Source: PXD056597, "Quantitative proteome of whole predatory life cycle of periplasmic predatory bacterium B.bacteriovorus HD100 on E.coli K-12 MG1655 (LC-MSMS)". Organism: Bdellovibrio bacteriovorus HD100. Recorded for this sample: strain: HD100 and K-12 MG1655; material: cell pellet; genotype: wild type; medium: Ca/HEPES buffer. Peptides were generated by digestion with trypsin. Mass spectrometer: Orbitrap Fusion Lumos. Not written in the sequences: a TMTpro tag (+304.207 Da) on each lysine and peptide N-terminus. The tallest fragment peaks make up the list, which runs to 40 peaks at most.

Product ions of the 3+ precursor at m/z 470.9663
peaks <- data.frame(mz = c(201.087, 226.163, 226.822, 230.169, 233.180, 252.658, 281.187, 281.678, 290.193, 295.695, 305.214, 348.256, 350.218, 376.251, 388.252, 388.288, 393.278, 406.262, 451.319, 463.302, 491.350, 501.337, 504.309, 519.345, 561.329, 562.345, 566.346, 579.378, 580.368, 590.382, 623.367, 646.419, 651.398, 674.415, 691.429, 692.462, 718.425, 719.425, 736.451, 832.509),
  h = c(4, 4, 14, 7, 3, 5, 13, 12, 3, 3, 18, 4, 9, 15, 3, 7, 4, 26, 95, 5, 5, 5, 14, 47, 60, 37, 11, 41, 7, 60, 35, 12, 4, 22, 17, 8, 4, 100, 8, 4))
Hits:
1. TLAEIQK (0.95)
Molecular formula: C51[13C]14H113N11[15N]4O18 | Calculated mass: 1409.8739 Da | Bond coverage: 6 of 6 | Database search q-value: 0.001 | Protein's organism: Bdellovibrio bacteriovorus | Neutral mass: 1409.877 Da | Order not shown by the fragments: none
Annotation: y1 at 451.319, y1²⁺ at 226.163, y2 at 579.378, y2²⁺ at 290.193, y3 at 692.462, b1 at 406.262, b2 at 519.345, b3 at 590.382, b4 at 719.425, b5 at 832.509, y2-NH3²⁺ at 281.678, b2-H2O at 501.337, a2 at 491.350, a4 at 691.429, AE internal at 201.087, intact tag at 305.214